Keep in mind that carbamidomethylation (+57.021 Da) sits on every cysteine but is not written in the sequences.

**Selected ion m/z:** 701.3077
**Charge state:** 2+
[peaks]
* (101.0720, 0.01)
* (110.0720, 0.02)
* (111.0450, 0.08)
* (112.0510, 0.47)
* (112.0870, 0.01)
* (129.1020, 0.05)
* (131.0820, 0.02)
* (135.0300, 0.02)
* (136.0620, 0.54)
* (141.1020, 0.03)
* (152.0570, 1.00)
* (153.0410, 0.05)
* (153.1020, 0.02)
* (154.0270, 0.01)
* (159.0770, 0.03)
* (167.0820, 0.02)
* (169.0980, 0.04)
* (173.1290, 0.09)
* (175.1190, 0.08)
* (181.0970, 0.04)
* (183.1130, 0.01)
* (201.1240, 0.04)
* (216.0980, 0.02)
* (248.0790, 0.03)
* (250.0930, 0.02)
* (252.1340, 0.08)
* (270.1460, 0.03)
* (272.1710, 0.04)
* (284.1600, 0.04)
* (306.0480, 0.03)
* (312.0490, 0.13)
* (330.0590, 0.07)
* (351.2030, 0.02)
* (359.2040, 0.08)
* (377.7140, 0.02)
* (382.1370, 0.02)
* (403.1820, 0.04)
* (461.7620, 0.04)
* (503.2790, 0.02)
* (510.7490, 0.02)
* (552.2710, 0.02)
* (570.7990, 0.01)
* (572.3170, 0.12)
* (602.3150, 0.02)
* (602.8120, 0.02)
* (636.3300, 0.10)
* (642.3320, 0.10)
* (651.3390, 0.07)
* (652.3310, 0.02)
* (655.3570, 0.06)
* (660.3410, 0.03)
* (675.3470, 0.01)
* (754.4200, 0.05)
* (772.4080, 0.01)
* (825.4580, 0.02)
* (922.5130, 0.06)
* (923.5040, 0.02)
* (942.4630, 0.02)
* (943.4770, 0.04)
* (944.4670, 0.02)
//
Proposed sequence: TVT[+79.9663]PAVT[+79.9663]PTQAR
Match confidence: highly likely
Runners-up: n/a
Formula: C53H94N16O24P2
Matched intensity: 17%
Cleavages seen: 4 of 11
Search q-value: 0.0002
Protein match: RBR-type E3 ubiquitin transferase (NCU00691, Q7SHW3)
Protein positions: 753-764
Organism: Neurospora crassa
Precursor neutral mass: 1400.601 Da
Residues whose order the peaks leave open: T1-V2, P4-T7, P8-A11
Explained peaks:
y5	572.3170
a2	173.1290
y1	175.1190
y9-98	922.5130
y6-98	655.3570
y7-98	754.4200
b2	201.1240
b3-98	284.1600
y9-98^2	461.7620
y9^2	510.7490
y7-98^2	377.7140
y8-98	825.4580
y10-98^2	552.2710
b3	382.1370
parent-98^2	652.3310
b2-18	183.1130
imm(R-17)	112.0870
imm(Q)	101.0720

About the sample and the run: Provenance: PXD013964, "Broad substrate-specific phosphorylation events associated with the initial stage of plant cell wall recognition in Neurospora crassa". Sample from Neurospora crassa. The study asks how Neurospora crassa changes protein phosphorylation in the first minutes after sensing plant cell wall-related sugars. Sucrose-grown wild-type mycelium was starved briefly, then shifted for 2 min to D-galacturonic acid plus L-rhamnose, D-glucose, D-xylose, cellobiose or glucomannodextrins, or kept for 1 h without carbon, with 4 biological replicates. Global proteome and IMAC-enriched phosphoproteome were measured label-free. Digestion: trypsin. Spectra were acquired on Q Exactive.